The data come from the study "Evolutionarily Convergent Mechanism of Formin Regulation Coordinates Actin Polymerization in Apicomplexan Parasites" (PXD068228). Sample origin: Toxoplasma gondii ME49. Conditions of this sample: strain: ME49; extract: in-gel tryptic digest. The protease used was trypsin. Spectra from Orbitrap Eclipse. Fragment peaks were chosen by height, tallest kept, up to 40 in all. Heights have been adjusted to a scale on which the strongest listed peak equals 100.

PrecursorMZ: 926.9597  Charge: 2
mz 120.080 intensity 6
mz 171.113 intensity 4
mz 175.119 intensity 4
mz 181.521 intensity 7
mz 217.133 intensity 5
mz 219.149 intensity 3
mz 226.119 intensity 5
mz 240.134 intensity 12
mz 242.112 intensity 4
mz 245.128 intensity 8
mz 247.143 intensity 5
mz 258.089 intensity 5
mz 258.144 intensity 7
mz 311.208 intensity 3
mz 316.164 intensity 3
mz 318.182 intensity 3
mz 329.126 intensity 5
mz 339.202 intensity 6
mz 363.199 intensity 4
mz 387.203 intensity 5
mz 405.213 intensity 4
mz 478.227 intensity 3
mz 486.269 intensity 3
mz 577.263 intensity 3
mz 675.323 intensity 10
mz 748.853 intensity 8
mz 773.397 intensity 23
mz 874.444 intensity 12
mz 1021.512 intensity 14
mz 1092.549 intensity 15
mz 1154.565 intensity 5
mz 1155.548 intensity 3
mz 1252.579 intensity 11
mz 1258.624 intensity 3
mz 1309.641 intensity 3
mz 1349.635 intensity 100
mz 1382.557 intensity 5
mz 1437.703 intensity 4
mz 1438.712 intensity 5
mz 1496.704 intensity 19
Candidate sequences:
  VASVFPC[Carbamidomethyl]AFTPVELC[Carbamidomethyl]R (confidence 99%)
Mods: carbamidomethylation on C7 and carbamidomethylation on C15; Theoretical neutral mass: 1851.9012 Da; Precursor error: +2.0 ppm; From protein: Adenylate cyclase, putative (TGME49_270865, S8EYF2); Species: Toxoplasma gondii; Neutral mass: 1851.905 Da; Order taken from the database: V1-A2, P11-C15
Fragment assignments:
mz 120.080 intensity 6 imm(F)
mz 171.113 intensity 4 b2
mz 175.119 intensity 4 y1
mz 181.521 intensity 7 unknown
mz 217.133 intensity 5 internal-FP-CO
mz 219.149 intensity 3 internal-VF-CO
mz 226.119 intensity 5 unknown
mz 240.134 intensity 12 b3-H2O
mz 242.112 intensity 4 unknown
mz 245.128 intensity 8 internal-FP
mz 247.143 intensity 5 internal-VF
mz 258.089 intensity 5 internal-PC[Carbamidomethyl]
mz 258.144 intensity 7 b3
mz 311.208 intensity 3 unknown
mz 316.164 intensity 3 unknown
mz 318.182 intensity 3 unknown
mz 329.126 intensity 5 internal-PC[Carbamidomethyl]A
mz 339.202 intensity 6 b4-H2O
mz 363.199 intensity 4 unknown
mz 387.203 intensity 5 unknown
mz 405.213 intensity 4 internal-ASVF
mz 478.227 intensity 3 unknown
mz 486.269 intensity 3 b5-H2O
mz 577.263 intensity 3 unknown
mz 675.323 intensity 10 y11++
mz 748.853 intensity 8 y12++
mz 773.397 intensity 23 y6
mz 874.444 intensity 12 y7
mz 1021.512 intensity 14 y8
mz 1092.549 intensity 15 y9
mz 1154.565 intensity 5 unknown
mz 1155.548 intensity 3 unknown
mz 1252.579 intensity 11 y10
mz 1258.624 intensity 3 b12-H2O
mz 1309.641 intensity 3 unknown
mz 1349.635 intensity 100 y11
mz 1382.557 intensity 5 unknown
mz 1437.703 intensity 4 unknown
mz 1438.712 intensity 5 unknown
mz 1496.704 intensity 19 y12